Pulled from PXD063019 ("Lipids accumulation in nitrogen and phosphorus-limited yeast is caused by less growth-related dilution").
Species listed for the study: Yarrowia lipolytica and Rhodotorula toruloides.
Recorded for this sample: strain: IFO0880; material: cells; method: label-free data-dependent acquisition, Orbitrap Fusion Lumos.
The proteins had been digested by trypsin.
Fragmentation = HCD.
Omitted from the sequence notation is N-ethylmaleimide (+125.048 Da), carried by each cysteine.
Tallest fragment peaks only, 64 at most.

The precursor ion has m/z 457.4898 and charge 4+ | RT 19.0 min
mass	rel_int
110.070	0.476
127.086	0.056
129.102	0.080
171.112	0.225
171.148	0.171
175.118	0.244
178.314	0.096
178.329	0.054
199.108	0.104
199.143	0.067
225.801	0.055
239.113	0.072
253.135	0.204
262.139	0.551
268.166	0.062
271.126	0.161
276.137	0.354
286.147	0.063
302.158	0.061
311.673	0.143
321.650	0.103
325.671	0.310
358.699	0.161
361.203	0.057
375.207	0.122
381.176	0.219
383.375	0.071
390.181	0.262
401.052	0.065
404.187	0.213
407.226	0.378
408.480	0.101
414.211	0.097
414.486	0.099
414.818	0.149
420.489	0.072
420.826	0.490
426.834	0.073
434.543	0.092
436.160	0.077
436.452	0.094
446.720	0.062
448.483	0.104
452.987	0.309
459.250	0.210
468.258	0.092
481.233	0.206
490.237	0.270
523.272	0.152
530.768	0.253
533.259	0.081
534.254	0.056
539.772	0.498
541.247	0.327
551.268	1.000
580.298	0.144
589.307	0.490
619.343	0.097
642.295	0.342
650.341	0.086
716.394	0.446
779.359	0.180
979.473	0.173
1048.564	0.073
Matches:
1) ERQHVVVSLHTHNDR [firm, 99%]
Elemental formula: C76H123N29O24; Error: +0.3 ppm; Share of listed intensity explained: 64%; Cleavages seen: 12 of 14; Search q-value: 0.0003; Neutral mass: 1825.930 Da
Annotation: 110.070 -> H immonium; 171.148 -> internal VV-CO; 175.118 -> y1; 199.143 -> internal VV; 239.113 -> internal HT; 271.126 -> y4++; 276.137 -> b4++; 286.147 -> b2; 321.650 -> y5++; 325.671 -> b5++; 375.207 -> b6++; 381.176 -> y6-H2O++; 390.181 -> y6++; 404.187 -> y3; 414.211 -> b3; 446.720 -> y7++; 452.987 -> p-H2O++++; 459.250 -> b8-H2O++; 468.258 -> b8++; 481.233 -> y8-H2O++; 490.237 -> y8++; 523.272 -> a4; 530.768 -> y9-H2O++; 533.259 -> b4-H2O; 539.772 -> y9++; 541.247 -> y4; 551.268 -> b4; 580.298 -> y10-H2O++; 589.307 -> y10++; 642.295 -> y5; 650.341 -> b5; 779.359 -> y6; 979.473 -> y8